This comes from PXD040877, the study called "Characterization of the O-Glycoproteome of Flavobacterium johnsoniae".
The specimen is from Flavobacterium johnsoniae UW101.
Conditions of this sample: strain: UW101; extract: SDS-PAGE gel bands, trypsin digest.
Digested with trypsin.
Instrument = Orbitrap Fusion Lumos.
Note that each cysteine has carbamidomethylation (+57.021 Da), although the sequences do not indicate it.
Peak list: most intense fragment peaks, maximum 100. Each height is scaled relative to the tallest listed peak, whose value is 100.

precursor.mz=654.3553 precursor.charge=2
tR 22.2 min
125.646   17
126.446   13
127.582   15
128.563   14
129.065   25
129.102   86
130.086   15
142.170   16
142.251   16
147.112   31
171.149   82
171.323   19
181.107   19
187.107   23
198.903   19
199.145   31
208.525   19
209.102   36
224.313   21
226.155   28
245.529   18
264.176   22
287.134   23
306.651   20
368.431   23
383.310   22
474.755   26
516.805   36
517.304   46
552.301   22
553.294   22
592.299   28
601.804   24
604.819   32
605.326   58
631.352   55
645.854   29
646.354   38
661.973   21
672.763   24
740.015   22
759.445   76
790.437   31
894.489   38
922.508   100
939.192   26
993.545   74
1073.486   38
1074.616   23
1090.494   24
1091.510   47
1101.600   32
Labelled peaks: y5 = 517.304; y6 +N = 631.352; y7 +K = 759.445; y8 +Y = 922.508; y9 +A = 993.545; y11++ +SQ = 604.819; b2 +VS = 187.107; y10-H2O++ = 552.301; internal SQA = 287.134
Ranked matches:
- VSQAYKNSVVGR [99%]
Formula: C56H94N18O18; Theoretical neutral mass: 1306.6993 Da; Precursor error: -2.5 ppm; Bonds covered: 7 of 11; Protein match: Beta-lactamase (Fjoh_4788, A5FAH8); Location: 54-65; Organism: Flavobacterium johnsoniae